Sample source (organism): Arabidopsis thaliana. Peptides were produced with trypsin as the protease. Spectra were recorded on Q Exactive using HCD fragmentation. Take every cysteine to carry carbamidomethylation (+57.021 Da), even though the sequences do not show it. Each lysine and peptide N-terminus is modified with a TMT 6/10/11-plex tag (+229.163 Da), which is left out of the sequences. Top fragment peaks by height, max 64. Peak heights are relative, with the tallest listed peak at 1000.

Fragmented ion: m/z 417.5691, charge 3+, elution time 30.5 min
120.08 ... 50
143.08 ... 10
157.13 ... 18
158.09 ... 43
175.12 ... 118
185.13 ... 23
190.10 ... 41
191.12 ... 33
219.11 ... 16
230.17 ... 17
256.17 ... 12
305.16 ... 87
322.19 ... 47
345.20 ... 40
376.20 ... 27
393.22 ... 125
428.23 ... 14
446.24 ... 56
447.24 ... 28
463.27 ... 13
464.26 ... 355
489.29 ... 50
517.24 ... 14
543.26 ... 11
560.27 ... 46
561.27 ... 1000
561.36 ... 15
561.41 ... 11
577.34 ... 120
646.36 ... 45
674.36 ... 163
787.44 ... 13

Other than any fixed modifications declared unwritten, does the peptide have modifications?
The answer is no.

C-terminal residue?
R = arginine.

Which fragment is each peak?
120.08 [immonium F], 143.08 [internal-AA], 157.13 [internal-LA-CO], 158.09 [y1-NH3], 175.12 [y1], 185.13 [internal-LA], 191.12 [internal-AF-CO], 219.11 [internal-AF], 230.17 [cleaved tag], 256.17 [internal-LAA], 305.16 [y2-NH3], 322.19 [y2], 345.20 [b1], 376.20 [y3-NH3], 393.22 [y3], 428.23 [b2-H2O], 446.24 [b2], 447.24 [y4-NH3], 464.26 [y4], 543.26 [b3-H2O], 561.27 [b3], 577.34 [y5], 646.36 [a4], 674.36 [b4], 787.44 [b5]

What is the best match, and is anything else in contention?
DTDILAAFR
Assignment confidence: 99%

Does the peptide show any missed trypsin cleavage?
None.

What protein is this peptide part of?
Ribulose bisphosphate carboxylase large chain (rbcL, O03042), residues 33 to 41; it is shared, with other genes numbering 1.